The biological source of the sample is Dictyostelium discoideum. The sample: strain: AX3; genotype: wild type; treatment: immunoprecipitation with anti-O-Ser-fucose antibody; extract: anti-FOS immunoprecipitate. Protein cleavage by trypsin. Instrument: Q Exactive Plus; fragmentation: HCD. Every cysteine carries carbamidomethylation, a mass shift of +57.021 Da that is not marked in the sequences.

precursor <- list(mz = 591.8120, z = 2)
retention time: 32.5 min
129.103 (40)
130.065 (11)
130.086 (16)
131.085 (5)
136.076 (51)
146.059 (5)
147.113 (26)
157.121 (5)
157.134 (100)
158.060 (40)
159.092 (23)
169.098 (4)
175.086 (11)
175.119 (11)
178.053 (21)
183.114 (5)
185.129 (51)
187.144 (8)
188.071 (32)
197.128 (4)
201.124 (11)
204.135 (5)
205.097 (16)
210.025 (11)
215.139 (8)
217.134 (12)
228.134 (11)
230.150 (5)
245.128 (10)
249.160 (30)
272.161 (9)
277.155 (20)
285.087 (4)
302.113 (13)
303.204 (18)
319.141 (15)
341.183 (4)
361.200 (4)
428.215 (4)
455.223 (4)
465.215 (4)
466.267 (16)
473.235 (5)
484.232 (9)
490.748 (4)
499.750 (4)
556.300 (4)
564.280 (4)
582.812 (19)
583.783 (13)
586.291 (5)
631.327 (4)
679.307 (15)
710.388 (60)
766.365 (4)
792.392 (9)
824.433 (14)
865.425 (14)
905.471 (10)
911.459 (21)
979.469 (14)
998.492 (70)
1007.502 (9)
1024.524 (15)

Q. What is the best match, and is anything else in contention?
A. ALSSNPFYGVK (99%)

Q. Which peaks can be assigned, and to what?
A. y(1)-H2O (129.103) | y(1)-NH3 (130.086) | imm Y (136.076) | y(1) (147.113) | a(2) (157.134) | internal-LS-H2O (183.114) | b(2) (185.129) | internal-LS (201.124) | internal-PF-CO (217.134) | internal-PF (245.128) | b(3) (272.161) | y(3) (303.204) | b(4)-H2O (341.183) | b(5)-H2O (455.223) | internal-PFYG (465.215) | y(4) (466.267) | b(5) (473.235) | y(9)-H2O++ (490.748) | y(9)++ (499.750) | y(10)++ (556.300) | internal-PFYGV (564.280) | prec-H2O++ (582.812) | y(6) (710.388) | y(7) (824.433) | y(8) (911.459) | y(9) (998.492)

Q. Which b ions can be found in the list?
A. b2, b3 and b5.

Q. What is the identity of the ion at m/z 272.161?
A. m/z 272.161 corresponds to b(3), i.e. the first 3 residues (ALS), charge 1+.

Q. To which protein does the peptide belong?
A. Uncharacterized protein (DDB_G0280801, Q54UV0), residues 1184 to 1194.